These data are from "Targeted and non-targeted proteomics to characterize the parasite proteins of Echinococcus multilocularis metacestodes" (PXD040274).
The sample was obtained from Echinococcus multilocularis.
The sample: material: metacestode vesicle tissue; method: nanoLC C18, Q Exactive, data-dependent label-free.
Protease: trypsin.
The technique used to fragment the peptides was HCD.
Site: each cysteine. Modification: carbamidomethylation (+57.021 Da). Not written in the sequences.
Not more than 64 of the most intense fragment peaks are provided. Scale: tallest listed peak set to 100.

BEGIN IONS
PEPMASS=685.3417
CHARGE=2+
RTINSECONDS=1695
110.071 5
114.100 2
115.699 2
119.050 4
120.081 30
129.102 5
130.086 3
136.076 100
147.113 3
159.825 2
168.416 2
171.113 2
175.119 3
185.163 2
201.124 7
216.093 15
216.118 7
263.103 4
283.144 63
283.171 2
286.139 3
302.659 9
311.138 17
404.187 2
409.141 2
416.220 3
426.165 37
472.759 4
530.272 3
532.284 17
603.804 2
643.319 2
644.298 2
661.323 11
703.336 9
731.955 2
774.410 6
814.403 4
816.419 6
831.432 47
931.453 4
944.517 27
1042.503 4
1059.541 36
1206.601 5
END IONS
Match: YFDLGLENRDK
Estimated confidence: confident
Runners-up: none close
Formula: C61H92N16O20 | Precursor error: +1.1 ppm | Explained intensity: 84% | Bonds covered: 8 of 10 | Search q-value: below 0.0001 | Measured neutral mass: 1368.669 Da | Order taken from the database: N8-D10
Assignments: immonium F 120.081, y1-H2O 129.102, y1-NH3 130.086, immonium Y 136.076, y1 147.113, int(LG) 171.113, int(FD) 263.103, a2 283.144, int(DLG) 286.139, b2 311.138, y7++ 416.220, b3 426.165, y8++ 472.759, y9++ 530.272, y4 532.284, y10++ 603.804, y5-H2O 643.319, y5-NH3 644.298, y5 661.323, y6 774.410, y7-NH3 814.403, y7 831.432, y8 944.517, y9-NH3 1042.503, y9 1059.541, y10 1206.601